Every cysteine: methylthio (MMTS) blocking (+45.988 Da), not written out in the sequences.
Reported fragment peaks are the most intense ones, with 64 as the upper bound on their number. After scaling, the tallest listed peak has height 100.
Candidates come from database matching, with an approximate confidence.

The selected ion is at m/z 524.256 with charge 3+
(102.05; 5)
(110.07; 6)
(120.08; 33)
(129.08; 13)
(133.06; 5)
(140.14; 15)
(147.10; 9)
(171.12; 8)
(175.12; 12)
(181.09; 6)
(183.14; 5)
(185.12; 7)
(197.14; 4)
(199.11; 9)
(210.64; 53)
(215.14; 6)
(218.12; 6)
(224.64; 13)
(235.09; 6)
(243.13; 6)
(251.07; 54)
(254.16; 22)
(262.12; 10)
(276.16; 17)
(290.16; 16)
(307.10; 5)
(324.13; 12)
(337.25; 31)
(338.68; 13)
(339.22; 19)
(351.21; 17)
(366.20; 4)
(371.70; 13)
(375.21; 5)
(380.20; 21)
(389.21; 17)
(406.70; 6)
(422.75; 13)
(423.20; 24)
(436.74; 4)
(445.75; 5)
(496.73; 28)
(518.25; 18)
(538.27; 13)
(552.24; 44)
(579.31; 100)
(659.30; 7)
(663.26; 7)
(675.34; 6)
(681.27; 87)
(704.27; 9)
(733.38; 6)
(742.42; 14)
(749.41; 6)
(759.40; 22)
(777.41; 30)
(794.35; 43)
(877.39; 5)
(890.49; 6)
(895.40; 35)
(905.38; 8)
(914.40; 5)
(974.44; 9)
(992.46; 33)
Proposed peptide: PRPPMPTIEEVCR
Reliability: 0.99
Bonds covered: 8 of 12 | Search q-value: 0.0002 | From protein: Kunitz/Bovine pancreatic trypsin inhibitor domain protein (HPBE_LOCUS19695, A0A3P8C4N6) | Location: 537-549
Explained peaks:
  102.05 imm(E)
  171.12 int. PT-CO
  175.12 y1
  199.11 int. PT
  215.14 int. TI
  224.64 b4^2+
  243.13 int. IE
  254.16 b2
  290.16 b5^2+
  338.68 b6^2+
  351.21 b3
  380.20 b7-H2O^2+
  389.21 b7^2+
  436.74 b8-H2O^2+
  445.75 b8^2+
  496.73 y8^2+
  518.25 parent-H2O^3+
  579.31 b5
  659.30 y11^2+
  663.26 y5-H2O
  681.27 y5
  749.41 a7
  759.40 b7-H2O
  777.41 b7
  794.35 y6
  877.39 y7-H2O
  890.49 b8
  895.40 y7
  974.44 y8-H2O
  992.46 y8

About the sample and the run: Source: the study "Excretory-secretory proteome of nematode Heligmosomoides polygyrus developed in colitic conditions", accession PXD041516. organism=Heligmosomoides polygyrus bakeri. Conditions of this sample: material: excretory-secretory products; time: L4 stage (6 days post infection). The peptides come from proteins digested with trypsin. Instrument of acquisition: LTQ Orbitrap Elite.